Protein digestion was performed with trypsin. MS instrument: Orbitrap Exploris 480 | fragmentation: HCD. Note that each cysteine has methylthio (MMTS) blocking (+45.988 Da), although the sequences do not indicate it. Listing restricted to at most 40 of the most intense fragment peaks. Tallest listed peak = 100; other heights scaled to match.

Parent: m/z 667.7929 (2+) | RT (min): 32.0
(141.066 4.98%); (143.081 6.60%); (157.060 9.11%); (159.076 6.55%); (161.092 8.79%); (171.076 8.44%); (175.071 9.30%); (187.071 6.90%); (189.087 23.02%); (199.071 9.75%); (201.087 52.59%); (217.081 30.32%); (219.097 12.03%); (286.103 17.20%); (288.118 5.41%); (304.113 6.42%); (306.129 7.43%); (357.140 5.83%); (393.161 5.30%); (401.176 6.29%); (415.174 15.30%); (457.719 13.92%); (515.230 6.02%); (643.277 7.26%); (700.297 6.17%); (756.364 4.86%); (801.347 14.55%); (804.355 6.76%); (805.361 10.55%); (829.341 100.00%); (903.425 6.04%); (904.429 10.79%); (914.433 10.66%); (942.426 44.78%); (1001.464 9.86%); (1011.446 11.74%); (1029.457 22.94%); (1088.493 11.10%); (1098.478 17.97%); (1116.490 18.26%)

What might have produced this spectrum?
ADQDRNEISSEA
Probability: 0.99

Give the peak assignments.
829.341 b7; 201.087 y2-18; 942.426 b8; 217.081 int SE; 189.087 int SE-28; 1029.457 b9; 1116.490 b10; 1098.478 b10-18; 286.103 int SSE-18; 415.174 b7^2; 801.347 a7; 219.097 y2; 1011.446 b9-18; 1088.493 a10; 914.433 a8; 1001.464 a9; 199.071 int SE-18; 175.071 int SS; 157.060 int SS-18; 306.129 y3; 187.071 b2; 159.076 a2; 304.113 int SSE; 700.297 b6; 515.230 b9^2; 288.118 y3-18; 393.161 y4

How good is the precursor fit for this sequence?
Theoretical m/z 667.7946; mass error -2.5 ppm.

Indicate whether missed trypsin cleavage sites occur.
Missed sites: 1, after R5.

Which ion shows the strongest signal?
m/z 829.341 = b7; the first 7 residues (ADQDRNE), charge 1+.